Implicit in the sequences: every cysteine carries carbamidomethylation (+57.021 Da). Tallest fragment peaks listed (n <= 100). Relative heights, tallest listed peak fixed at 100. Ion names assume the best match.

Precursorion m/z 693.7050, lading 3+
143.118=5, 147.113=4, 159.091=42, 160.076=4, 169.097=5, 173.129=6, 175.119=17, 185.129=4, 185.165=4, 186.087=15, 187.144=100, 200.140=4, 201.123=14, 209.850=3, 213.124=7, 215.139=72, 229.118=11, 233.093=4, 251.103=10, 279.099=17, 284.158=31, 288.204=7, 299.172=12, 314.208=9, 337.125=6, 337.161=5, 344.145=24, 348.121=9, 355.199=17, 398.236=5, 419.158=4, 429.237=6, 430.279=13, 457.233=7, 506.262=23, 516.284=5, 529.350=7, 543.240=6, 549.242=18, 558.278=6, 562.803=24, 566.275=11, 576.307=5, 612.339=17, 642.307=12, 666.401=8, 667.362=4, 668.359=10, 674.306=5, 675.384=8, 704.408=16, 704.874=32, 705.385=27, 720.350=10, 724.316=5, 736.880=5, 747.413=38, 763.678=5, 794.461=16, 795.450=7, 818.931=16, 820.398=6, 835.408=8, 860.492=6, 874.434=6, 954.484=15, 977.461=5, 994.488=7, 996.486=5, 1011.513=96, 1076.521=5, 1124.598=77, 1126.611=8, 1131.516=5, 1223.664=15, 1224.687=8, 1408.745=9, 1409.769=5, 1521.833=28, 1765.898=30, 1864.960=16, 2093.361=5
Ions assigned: y(1) = 175.12, int(AL) = 185.13, int(GQ) = 186.09, a(2) = 187.14, int(VE-CO) = 201.12, b(2) = 215.14, int(VE) = 229.12, y(2) = 288.20, int(LGQ) = 299.17, b(3) = 314.21, int(VED) = 344.15, y(4) = 430.28, y(10)²⁺ = 506.26, y(5) = 529.35, b(5) = 558.28, y(11)²⁺ = 562.80, y(12)²⁺ = 612.34, y(6) = 666.40, y(14)²⁺ = 704.87, y(8) = 794.46, y(16)²⁺ = 818.93, y(17)-H2O²⁺ = 874.43, y(9) = 954.48, y(10)-NH3 = 994.49, y(10) = 1011.51, y(11) = 1124.60, y(12) = 1223.66, y(14) = 1408.75, y(15) = 1521.83, y(17) = 1765.90, y(18) = 1864.96
Assignment: TLVEDLGQVLGCGAHVAALR
Posterior probability: 99%
Other possibilities: none close
Elemental formula: C89H151N27O28S | Explained intensity: 62% | Bond coverage: 15 of 19 | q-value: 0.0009 | Protein: tRNA pseudouridine synthase B (truB, P72154) | Organism: Pseudomonas aeruginosa | Order not fixed by the main ion series: T1-L2, G7-Q8, G13-A14

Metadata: organism=Pseudomonas aeruginosa BWHPSA046. Lysate (1 mg/mL) incubated with CyC32yne 200 µM or DMSO overnight; click reaction with desthiobiotin-PEG3-azide; acetone precipitation; streptavidin enrichment; in-gel trypsin digestion; nanoLC-MS/MS on Q Exactive Plus (HCD). Recorded for this sample: strain: PAO1; material: total cell lysate; extract: streptavidin enrichment of desthiobiotin-clicked proteins. Protein cleavage by trypsin. Acquired on Q Exactive Plus. Note that fragments of known charge are reported as if singly charged.